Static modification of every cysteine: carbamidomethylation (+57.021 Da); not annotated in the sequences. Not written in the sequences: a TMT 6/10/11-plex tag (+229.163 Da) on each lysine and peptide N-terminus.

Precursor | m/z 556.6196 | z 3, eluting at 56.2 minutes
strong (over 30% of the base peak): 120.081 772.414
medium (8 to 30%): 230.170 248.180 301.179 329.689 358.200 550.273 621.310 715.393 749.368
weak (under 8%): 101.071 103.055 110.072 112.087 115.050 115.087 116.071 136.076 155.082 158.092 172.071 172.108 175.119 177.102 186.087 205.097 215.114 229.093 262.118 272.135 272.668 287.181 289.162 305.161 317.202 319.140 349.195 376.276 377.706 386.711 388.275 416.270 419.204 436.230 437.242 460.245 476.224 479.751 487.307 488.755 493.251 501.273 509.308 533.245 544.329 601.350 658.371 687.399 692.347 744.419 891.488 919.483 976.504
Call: SVAGGGGGFGAAGGFGGR [confident]
Chemical formula: C69[13C]4H111N22[15N]O22
Monoisotopic mass: 1666.8379 Da
Share of listed intensity explained: 76%
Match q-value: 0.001
Protein match: Keratin, type II cytoskeletal 2 epidermal (KRT2, P35908)
Protein positions: 75-92
Observed mass: 1666.837 Da
Peptide ends: one end was not made by the enzyme
Residues the ladder does not order: none
Fragment ions: 175.119 y1+ +R, 289.162 y3+ +GG, 436.230 y4+ +F, 493.251 y5+ +G, 550.273 y6+ +G, 621.310 y7+ +A, 692.347 y8+ +A, 749.368 y9+ +G, 317.202 b1+ +S, 416.270 b2+ +V, 487.307 b3+ +A, 544.329 b4+ +G, 601.350 b5+ +G, 658.371 b6+ +G, 715.393 b7+ +G, 772.414 b8+ +G, 919.483 b9+ +F, 976.504 b10+ +G, 158.092 y1-NH3+, 215.114 y2-NH3+, 272.135 y3-NH3+, 419.204 y4-NH3+, 476.224 y5-NH3+, 533.245 y6-NH3+, 388.275 a2+, 687.399 a7+, 744.419 a8+, 891.488 a9+, 115.050 int GG, 172.071 int GGG, 177.102 int GF-CO, 186.087 int AGG, 205.097 int GF, 229.093 int GGGG, 262.118 int GGF, 319.140 int GGGF, 112.087 imm. R-NH3, 120.081 imm. F, 230.170 tag ion

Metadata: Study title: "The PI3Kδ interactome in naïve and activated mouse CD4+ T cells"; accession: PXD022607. The sample derives from Mus musculus. Sample conditions: material: CD4+ T cell blasts; extract: streptavidin affinity purification; mixed: p110δ-AviTag vs control pull-down, unstimulated vs TCR-stimulated. Proteins were cut into peptides with trypsin. Acquisition: HCD on Q Exactive Plus.